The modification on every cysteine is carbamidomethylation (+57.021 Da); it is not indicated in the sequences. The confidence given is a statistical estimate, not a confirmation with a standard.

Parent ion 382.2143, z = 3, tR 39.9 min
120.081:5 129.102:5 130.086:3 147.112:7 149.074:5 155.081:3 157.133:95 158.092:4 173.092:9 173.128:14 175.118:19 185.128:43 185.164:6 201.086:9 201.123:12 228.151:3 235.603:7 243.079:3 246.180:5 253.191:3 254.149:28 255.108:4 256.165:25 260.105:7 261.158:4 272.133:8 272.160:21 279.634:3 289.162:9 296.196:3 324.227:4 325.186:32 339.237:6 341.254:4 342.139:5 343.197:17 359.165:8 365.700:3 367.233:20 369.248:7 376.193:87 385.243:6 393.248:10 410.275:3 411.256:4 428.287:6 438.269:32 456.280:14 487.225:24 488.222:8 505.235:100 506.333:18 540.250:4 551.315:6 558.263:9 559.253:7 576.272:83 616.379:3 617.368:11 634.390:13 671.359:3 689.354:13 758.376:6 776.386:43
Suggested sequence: AIALSLAESNR
Chance of being right: 99%
Alternative assignments: n/a
PTMs: none | Calculated monoisotopic mass: 1143.6248 Da | Mass error: -3.2 ppm | Share of listed intensity explained: 75% | Bonds covered: 9 of 10 | From protein: Ubiquitin carboxyl-terminal hydrolase 25 (USP25, Q9UHP3) | Location: 105-115 | Species: Homo sapiens | Order taken from the database: A1-I2
Annotation: [(175.118, "y1"), (289.162, "y2"), (376.193, "y3"), (505.235, "y4"), (576.272, "y5"), (689.354, "y6"), (776.386, "y7"), (185.128, "b2"), (256.165, "b3"), (369.248, "b4"), (456.280, "b5"), (158.092, "y1-NH3"), (272.133, "y2-NH3"), (359.165, "y3-NH3"), (487.225, "y4-H2O"), (558.263, "y5-H2O"), (279.634, "y5-H2O²⁺"), (758.376, "y7-H2O"), (438.269, "b5-H2O"), (157.133, "a2"), (341.254, "a4"), (428.287, "a5"), (173.092, "internal AE-CO"), (173.128, "internal LS-CO"), (201.086, "internal AE"), (201.123, "internal LS"), (254.149, "internal ALS-H2O"), (272.160, "internal ALS"), (385.243, "internal IALS")]

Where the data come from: The sample comes from Homo sapiens. Protease used: trypsin. For these spectra the fragmentation method was HCD.